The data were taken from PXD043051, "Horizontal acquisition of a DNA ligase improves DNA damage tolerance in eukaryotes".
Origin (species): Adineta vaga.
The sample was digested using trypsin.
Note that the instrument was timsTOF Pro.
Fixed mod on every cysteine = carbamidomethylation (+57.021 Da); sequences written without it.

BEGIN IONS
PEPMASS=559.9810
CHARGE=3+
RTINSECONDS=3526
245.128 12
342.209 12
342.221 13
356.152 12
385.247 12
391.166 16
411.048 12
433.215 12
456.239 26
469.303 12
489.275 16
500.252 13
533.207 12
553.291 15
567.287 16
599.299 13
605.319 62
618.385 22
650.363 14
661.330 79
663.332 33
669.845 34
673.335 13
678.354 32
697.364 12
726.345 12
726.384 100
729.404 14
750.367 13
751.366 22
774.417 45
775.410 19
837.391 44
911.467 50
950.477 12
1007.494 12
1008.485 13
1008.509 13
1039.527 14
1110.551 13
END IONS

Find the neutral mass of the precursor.
From (m/z − 1.00728) × 3 we get 1676.921 Da.

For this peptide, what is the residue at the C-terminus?
R, that is, arginine.

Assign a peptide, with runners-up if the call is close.
LILEVAQHLGDNTVR
Conf.: near certain, 99%

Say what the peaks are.
456.239 = y8++, 469.303 = b4, 489.275 = y4, 605.319 = y11++, 661.330 = y6, 669.845 = y12++, 726.384 = y13++, 774.417 = y7, 911.467 = y8, 1039.527 = y9, 1110.551 = y10

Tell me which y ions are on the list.
y4, y6, y7, y8, y9, y10, y11, y12 and y13.

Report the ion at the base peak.
m/z 726.384 corresponds to y13++, i.e. the last 13 residues (LEVAQHLGDNTVR), charge 2+.

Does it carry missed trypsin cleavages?
None present.